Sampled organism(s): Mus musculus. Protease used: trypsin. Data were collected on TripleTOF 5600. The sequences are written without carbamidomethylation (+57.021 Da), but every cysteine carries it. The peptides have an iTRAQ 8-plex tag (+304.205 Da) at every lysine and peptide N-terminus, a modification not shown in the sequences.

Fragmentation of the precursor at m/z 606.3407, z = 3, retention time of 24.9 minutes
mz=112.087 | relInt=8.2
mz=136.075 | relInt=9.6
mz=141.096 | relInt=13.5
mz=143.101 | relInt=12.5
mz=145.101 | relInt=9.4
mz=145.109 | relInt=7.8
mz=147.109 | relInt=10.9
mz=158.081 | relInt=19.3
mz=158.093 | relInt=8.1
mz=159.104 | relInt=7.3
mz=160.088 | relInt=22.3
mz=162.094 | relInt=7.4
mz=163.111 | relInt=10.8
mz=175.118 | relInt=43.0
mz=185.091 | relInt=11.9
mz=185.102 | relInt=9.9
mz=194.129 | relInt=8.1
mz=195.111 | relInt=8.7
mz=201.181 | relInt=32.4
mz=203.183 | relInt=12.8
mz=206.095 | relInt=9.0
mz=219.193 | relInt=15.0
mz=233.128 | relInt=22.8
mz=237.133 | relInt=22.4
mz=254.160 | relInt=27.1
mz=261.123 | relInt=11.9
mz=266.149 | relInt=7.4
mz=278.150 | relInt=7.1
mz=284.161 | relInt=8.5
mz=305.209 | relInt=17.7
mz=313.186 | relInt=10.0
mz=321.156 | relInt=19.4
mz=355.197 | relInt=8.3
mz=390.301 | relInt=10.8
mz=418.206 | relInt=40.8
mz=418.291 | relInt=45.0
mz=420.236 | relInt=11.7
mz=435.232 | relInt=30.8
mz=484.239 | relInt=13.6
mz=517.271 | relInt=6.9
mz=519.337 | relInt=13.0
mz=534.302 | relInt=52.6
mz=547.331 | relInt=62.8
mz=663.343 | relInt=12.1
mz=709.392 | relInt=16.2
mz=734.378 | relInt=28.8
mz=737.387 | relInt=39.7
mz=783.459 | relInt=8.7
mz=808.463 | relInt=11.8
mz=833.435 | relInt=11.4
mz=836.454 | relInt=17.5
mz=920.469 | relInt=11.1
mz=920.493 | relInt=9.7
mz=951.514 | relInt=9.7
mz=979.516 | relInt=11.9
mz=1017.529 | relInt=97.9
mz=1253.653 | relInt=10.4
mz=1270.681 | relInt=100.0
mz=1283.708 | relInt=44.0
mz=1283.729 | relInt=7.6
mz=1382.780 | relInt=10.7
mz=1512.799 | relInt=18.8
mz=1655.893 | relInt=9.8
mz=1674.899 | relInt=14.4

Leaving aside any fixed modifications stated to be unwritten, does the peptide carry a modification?
No, nothing to report.

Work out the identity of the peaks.
- y1, 175.118
- y3, 435.232
- y4, 534.302
- y5, 663.343
- y6, 734.378
- y7, 833.435
- y8, 920.493
- y9, 1017.529
- y11, 1270.681
- b1, 418.291
- b2, 547.331
- b9, 1283.729
- b10, 1382.780
- y1-NH3, 158.093
- y2-NH3, 321.156
- y3-NH3, 418.206
- y4-NH3, 517.271
- y11-NH3, 1253.653
- b4-NH3, 783.459
- a1, 390.301
- a2, 519.337
- internal PS, 185.091
- internal PY-CO, 233.128
- internal PR, 254.160
- internal PY, 261.123
- internal PSVA, 355.197
- internal PSVAE, 484.239
- R-NH3 immonium, 112.087
- Y immonium, 136.075
- tag ion, 305.209

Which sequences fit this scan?
- LEPRPSVAEVPYR, 99%